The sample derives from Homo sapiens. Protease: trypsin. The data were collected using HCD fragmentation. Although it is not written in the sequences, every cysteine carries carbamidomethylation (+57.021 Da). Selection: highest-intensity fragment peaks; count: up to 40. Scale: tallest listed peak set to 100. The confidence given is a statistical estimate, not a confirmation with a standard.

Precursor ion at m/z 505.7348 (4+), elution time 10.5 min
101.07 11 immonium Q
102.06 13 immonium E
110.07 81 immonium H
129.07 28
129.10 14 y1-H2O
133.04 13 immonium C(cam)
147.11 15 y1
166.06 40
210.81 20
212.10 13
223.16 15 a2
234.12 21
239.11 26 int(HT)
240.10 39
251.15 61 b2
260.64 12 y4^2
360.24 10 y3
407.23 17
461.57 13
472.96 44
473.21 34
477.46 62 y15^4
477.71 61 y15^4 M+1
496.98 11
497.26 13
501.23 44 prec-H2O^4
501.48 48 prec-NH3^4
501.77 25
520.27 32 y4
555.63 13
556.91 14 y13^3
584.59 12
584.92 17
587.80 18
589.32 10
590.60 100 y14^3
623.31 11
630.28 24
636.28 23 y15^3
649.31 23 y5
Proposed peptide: IHTGERPYECQECGRK
Confidence: high, 90%
Formula: C82H130N28O28S2 | Error: +2.5 ppm | Matched intensity: 62% | From protein: Zinc finger protein 337 (ZNF337, Q9Y3M9) | Organism: Homo sapiens | Measured neutral mass: 2018.910 Da | Order not fixed by the main ion series: G4-Q11, G14-R15